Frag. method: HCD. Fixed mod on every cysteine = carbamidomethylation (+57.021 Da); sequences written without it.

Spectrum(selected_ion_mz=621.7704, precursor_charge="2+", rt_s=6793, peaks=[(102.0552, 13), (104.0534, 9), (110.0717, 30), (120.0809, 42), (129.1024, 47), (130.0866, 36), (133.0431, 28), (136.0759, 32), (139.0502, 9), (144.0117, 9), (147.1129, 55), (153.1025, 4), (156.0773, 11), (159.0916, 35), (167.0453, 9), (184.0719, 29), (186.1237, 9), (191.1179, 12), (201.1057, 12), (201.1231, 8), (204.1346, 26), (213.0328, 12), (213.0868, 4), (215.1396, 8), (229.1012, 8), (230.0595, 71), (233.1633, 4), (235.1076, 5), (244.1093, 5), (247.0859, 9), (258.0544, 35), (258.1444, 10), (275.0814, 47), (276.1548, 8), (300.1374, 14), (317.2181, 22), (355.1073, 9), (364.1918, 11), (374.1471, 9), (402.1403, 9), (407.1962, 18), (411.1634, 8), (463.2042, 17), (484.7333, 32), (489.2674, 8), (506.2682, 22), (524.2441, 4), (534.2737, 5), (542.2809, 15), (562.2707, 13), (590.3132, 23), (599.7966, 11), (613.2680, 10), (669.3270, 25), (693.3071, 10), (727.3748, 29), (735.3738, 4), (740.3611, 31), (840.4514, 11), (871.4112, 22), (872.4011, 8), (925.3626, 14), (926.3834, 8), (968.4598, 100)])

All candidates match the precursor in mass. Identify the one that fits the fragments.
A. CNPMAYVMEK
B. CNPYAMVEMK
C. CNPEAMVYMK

A

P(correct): 99%
Marked peaks:
m/z 147.1129: y1
m/z 276.1548: y2
m/z 407.1962: y3
m/z 506.2682: y4
m/z 669.3270: y5
m/z 740.3611: y6
m/z 871.4112: y7
m/z 968.4598: y8
m/z 484.7333: y8^2+
m/z 275.0814: b2
m/z 129.1024: y1-H2O
m/z 130.0866: y1-NH3
m/z 258.1444: y2-H2O
m/z 258.0544: b2-NH3
m/z 355.1073: b3-NH3
m/z 133.0431: a1
m/z 247.0859: a2
m/z 201.1057: internal-PM-CO
m/z 229.1012: internal-PM
m/z 235.1076: internal-AY
m/z 300.1374: internal-PMA
m/z 463.2042: internal-PMAY
m/z 562.2707: internal-PMAYV
m/z 693.3071: internal-PMAYVM
m/z 102.0552: imm E
m/z 104.0534: imm M
m/z 136.0759: imm Y